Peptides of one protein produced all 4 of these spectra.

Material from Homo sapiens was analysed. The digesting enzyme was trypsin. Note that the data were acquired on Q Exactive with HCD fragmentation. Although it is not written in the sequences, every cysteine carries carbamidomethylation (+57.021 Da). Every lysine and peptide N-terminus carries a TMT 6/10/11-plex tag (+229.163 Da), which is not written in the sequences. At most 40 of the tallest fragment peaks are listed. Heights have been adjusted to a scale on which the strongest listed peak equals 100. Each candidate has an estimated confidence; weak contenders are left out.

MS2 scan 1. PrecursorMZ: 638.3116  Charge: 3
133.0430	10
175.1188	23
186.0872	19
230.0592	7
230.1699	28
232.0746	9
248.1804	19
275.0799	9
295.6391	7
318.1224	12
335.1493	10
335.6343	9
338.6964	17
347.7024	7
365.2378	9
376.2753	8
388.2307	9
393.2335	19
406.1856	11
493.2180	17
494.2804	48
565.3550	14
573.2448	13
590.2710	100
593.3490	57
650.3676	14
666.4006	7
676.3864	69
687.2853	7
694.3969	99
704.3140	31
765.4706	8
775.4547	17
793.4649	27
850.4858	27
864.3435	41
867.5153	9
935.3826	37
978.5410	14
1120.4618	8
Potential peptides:
  YTVTVGQACNPSACR (confident)
Labelled peaks: 175.1188: y1, 335.1493: y2, 406.1856: y3, 493.2180: y4, 590.2710: y5, 295.6391: y5++, 704.3140: y6, 864.3435: y7, 935.3826: y8, 1120.4618: y10, 393.2335: b1, 494.2804: b2, 593.3490: b3, 694.3969: b4, 793.4649: b5, 850.4858: b6, 978.5410: b7, 318.1224: y2-NH3, 573.2448: y5-NH3, 687.2853: y6-NH3, 676.3864: b4-H2O, 775.4547: b5-H2O, 365.2378: a1, 565.3550: a3, 666.4006: a4, 765.4706: a5, 186.0872: internal GQ, 232.0746: internal AC, 275.0799: internal CN, 133.0430: immonium C(cam), 230.1699: tag ion

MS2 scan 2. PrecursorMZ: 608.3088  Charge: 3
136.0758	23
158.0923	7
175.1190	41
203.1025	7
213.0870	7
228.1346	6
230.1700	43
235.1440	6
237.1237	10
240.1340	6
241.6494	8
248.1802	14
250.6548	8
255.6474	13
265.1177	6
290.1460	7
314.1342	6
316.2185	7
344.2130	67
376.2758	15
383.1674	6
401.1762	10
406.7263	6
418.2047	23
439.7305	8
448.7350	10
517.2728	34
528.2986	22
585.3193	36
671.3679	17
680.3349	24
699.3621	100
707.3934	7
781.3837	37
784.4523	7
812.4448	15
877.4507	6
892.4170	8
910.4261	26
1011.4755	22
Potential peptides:
  NPSGNLTETYVQDR (confident)
Labelled peaks: 175.1190: y1, 290.1460: y2, 418.2047: y3, 517.2728: y4, 680.3349: y5, 781.3837: y6, 910.4261: y7, 1011.4755: y8, 344.2130: b1, 528.2986: b3, 585.3193: b4, 699.3621: b5, 812.4448: b6, 158.0923: y1-NH3, 401.1762: y3-NH3, 892.4170: y7-H2O, 316.2185: a1, 671.3679: a5, 784.4523: a6, 228.1346: internal NL, 237.1237: internal TY-CO, 265.1177: internal TY, 136.0758: immonium Y, 230.1700: tag ion

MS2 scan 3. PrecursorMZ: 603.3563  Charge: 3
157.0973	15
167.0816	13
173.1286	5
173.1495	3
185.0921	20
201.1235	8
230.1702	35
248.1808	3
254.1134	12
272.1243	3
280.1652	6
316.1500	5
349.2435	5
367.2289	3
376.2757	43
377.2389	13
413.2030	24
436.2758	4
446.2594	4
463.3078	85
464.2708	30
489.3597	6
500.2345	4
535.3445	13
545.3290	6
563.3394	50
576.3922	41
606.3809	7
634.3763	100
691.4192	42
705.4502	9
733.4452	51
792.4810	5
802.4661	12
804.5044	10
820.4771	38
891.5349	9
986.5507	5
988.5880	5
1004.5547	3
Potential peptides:
  FSVAVSPSLDLSK (confident)
Labelled peaks: 376.2757: y1, 463.3078: y2, 576.3922: y3, 691.4192: y4, 804.5044: y5, 891.5349: y6, 988.5880: y7, 377.2389: b1, 464.2708: b2, 563.3394: b3, 634.3763: b4, 733.4452: b5, 820.4771: b6, 1004.5547: b8, 446.2594: b2-H2O, 545.3290: b3-H2O, 802.4661: b6-H2O, 986.5507: b8-H2O, 349.2435: a1, 436.2758: a2, 535.3445: a3, 606.3809: a4, 705.4502: a5, 792.4810: a6, 157.0973: internal SP-CO, 167.0816: internal SP-H2O, 173.1286: internal SL-CO, 185.0921: internal SP, 201.1235: internal SL, 254.1134: internal SPS-H2O, 272.1243: internal SPS, 316.1500: internal SLD, 413.2030: internal PSLD, 230.1702: tag ion

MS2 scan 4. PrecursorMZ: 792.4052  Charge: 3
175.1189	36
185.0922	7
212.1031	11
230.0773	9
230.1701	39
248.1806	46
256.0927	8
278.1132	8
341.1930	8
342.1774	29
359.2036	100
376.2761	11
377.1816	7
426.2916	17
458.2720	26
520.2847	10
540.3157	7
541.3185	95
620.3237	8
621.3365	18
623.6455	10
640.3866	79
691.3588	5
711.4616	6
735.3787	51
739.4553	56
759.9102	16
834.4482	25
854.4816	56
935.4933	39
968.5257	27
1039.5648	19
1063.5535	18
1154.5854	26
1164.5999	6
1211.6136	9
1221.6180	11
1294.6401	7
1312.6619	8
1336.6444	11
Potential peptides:
  PVDVVDNADGTQTVNYVPSR (confident)
Labelled peaks: 175.1189: y1, 359.2036: y3, 458.2720: y4, 621.3365: y5, 735.3787: y6, 834.4482: y7, 935.4933: y8, 1063.5535: y9, 1164.5999: y10, 1221.6180: y11, 1336.6444: y12, 426.2916: b2, 541.3185: b3, 640.3866: b4, 739.4553: b5, 854.4816: b6, 968.5257: b7, 1039.5648: b8, 1154.5854: b9, 1211.6136: b10, 1312.6619: b11, 341.1930: y3-H2O, 342.1774: y3-NH3, 1294.6401: b11-H2O, 711.4616: a5, 185.0922: internal PS, 230.0773: internal DN, 278.1132: internal NY, 377.1816: internal VNY, 230.1701: tag ion

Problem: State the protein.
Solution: Filamin-A (FLNA, P21333).